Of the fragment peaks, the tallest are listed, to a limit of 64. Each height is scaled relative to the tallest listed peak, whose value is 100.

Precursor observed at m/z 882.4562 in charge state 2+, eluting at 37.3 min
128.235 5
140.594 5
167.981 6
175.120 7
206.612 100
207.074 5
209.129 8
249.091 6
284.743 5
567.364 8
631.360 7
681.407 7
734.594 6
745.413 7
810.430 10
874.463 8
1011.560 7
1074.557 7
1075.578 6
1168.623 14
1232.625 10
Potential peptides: {"GLLTM[+15.9949]GTSLENPM[+15.9949]VIR": "90%"}
Mods: oxidation on M5 and oxidation on M13
Formula: C74H130N20O25S2
Calculated mass: 1762.8957 Da
Share of listed intensity explained: 22%
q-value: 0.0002
Protein: Large ribosomal subunit protein uL29 (rpl29, Q8U005)
Position in protein: 30-45
Measured neutral mass: 1762.898 Da
Annotated peaks: 175.120 y1+; 567.364 y5-CH4SO+; 631.360 y5+; 681.407 y6-CH4SO+; 745.413 y6+; 1074.557 y9+; 1232.625 y11+

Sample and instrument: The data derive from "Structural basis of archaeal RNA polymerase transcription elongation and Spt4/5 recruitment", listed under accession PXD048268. This sample is of Pyrococcus furiosus origin. Peptides were produced with trypsin as the protease. The mass spectrometer was Q Exactive HF.